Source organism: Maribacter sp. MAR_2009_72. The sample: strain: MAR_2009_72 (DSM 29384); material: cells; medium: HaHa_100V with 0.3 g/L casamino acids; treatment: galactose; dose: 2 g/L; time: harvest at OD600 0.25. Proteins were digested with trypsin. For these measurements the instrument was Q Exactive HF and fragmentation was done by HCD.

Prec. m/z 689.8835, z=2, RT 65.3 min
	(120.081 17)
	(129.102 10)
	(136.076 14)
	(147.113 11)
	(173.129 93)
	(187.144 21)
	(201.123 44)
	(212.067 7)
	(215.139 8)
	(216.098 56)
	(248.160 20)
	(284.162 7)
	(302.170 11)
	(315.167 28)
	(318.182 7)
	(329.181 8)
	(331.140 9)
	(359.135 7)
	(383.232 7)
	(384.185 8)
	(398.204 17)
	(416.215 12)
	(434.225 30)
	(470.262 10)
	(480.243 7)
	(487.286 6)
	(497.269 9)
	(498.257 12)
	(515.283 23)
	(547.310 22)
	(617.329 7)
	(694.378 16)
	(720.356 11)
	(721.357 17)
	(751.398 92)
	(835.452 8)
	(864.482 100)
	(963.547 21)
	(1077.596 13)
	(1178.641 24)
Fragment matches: {"120.081": "F immonium", "129.102": "y1-H2O+", "147.113": "y1+", "173.129": "a2+", "187.144": "IT-CO internal", "201.123": "b2+", "215.139": "IT internal", "216.098": "TN internal", "248.160": "y2+", "284.162": "b3-H2O+", "302.170": "b3+", "315.167": "TNV internal", "318.182": "IGF internal", "329.181": "ITN internal", "398.204": "b4-H2O+", "416.215": "b4+", "434.225": "y4+", "487.286": "a5+", "497.269": "b5-H2O+", "498.257": "b5-NH3+", "515.283": "b5+", "547.310": "y5+", "694.378": "y6+", "751.398": "y7+", "864.482": "y8+", "963.547": "y9+", "1077.596": "y10+", "1178.641": "y11+"}
Top candidate: SITNVIGFLGETK (0.99)
Molecular formula: C62H103N15O20; Precursor error: +1.5 ppm; Matched intensity: 87%; Cleavages seen: 10 of 12; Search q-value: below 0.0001; Precursor neutral mass: 1377.752 Da